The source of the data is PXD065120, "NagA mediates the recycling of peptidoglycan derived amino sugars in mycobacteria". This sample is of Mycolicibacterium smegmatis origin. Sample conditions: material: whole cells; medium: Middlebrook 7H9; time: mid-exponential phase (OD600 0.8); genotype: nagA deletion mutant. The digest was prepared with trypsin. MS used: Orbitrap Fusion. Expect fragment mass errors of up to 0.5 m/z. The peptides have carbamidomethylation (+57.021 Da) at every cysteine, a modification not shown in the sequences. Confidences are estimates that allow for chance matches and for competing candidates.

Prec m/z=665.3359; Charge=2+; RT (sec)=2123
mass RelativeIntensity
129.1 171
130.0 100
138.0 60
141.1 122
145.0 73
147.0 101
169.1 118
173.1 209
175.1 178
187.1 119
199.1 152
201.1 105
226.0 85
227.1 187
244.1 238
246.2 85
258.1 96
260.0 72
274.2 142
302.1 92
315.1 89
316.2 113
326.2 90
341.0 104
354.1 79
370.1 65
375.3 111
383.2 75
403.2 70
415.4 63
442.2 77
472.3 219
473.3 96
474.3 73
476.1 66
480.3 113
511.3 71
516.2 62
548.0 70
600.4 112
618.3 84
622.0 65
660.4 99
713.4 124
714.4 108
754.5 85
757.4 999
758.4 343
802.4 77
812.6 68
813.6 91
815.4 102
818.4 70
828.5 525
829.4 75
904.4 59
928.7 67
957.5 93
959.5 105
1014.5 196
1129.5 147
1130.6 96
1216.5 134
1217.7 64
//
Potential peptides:
1. LSDGEAPATLAER - very strong, 99%
Calculated monoisotopic mass: 1328.6572 Da
Mass error: +0.0 ppm
Explained intensity: 43%
Cleavages seen: 9 of 12
Measured neutral mass: 1328.657 Da
What each peak is: 173.1: a2+, 175.1: y1+, 201.1: b2+, 316.2: b3+, 370.1: y7-H2O++, 375.3: y3+, 660.4: y6+, 757.4: y7+, 758.4: y7+ 13C, 828.5: y8+, 829.4: y8+ 13C, 957.5: y9+, 1014.5: y10+, 1129.5: y11+, 1130.6: y11+ 13C, 1216.5: y12+, 1217.7: y12+ 13C